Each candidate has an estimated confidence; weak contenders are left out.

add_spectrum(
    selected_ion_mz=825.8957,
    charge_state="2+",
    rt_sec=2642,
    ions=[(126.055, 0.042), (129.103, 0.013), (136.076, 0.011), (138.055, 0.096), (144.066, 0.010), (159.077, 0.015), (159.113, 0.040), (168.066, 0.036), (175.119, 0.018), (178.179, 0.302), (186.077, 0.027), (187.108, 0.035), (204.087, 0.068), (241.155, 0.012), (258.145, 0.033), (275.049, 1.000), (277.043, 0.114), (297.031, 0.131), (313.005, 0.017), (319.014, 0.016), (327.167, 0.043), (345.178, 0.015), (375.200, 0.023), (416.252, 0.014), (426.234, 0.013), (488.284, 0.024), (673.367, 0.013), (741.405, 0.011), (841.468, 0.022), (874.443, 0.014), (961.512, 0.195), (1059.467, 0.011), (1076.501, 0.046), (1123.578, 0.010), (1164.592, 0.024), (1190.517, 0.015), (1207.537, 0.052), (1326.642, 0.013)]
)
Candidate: SVTGVMSDNSGQLNNK
Posterior probability: 0.90
Also possible: none close
Monoisotopic mass: 1649.7679 Da; Measured neutral mass: 1649.777 Da; Order not fixed by the main ion series: S1-V2, T3-G4, S7-D8, N9-S10, G11-Q12, N14-K16
Matched peaks: 1207.537 (y(11)), 1076.501 (y(10)), 327.167 (b(4)-H2O), 159.113 (a(2)), 187.108 (b(2)), 488.284 (y(4)), 375.200 (y(3)), 1190.517 (y(11)-NH3), 345.178 (b(4)), 874.443 (y(8)), 426.234 (b(5)-H2O), 129.103 (y(1)-H2O), 673.367 (y(6)), 1059.467 (y(10)-NH3)

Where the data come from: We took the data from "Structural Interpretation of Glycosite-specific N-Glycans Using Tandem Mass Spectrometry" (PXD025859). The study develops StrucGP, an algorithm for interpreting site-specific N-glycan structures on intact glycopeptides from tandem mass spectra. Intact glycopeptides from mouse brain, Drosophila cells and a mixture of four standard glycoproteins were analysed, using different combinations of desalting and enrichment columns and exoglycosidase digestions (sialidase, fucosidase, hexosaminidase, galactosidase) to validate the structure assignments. Conditions of this sample: organism: Mus musculus; material: brain; treatment: fucosidase. enzyme=trypsin. MS2 spectra: HCD, acquired on Orbitrap Fusion Lumos.